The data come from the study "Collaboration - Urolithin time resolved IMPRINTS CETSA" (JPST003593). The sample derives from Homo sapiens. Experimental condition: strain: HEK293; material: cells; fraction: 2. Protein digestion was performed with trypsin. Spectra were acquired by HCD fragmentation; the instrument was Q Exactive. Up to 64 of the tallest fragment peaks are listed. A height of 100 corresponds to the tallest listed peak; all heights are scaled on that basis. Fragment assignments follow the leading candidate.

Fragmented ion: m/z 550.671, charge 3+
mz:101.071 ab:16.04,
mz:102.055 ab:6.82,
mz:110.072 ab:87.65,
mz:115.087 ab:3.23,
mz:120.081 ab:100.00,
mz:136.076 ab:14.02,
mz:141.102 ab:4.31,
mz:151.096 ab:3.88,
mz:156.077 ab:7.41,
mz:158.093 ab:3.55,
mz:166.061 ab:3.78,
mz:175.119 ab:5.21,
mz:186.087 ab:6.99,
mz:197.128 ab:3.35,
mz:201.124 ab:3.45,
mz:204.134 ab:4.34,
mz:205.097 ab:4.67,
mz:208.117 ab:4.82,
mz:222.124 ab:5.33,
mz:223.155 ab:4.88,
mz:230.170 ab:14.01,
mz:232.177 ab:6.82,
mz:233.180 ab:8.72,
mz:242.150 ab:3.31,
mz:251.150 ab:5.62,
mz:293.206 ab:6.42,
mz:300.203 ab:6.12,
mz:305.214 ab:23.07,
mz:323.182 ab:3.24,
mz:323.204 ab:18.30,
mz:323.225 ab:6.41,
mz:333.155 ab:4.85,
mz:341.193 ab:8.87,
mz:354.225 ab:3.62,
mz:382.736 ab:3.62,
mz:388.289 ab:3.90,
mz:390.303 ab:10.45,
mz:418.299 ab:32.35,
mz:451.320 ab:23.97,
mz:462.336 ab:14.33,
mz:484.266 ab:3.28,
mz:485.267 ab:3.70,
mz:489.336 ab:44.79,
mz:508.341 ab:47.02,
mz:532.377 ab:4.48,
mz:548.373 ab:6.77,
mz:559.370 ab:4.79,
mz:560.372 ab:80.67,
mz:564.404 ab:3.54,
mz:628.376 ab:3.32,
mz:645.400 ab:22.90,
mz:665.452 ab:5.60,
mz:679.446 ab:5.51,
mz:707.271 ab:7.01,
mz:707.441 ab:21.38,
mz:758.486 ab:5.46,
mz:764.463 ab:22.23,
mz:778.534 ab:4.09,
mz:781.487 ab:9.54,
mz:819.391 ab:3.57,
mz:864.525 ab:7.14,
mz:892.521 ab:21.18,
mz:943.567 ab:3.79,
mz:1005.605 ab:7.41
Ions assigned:
451.320,y1
645.400,y2
323.204,y2²⁺
758.486,y3
943.567,y5
418.299,b1
489.336,b2
560.372,b3
707.441,b4
764.463,b5
892.521,b6
1005.605,b7
628.376,y2-NH3
390.303,a1
532.377,a3
679.446,a4
864.525,a6
158.093,internal GQ-CO
186.087,internal GQ
205.097,internal FG
242.150,internal QL
333.155,internal FGQ
101.071,Imm-Q
110.072,Imm-H
120.081,Imm-F
305.214,whole tag
Likeliest peptide: [TMTpro]-LAAFGQLH[Carbamidomethyl]K[TMTpro]
Estimated confidence: 0.90
Measured neutral mass: 1648.991 Da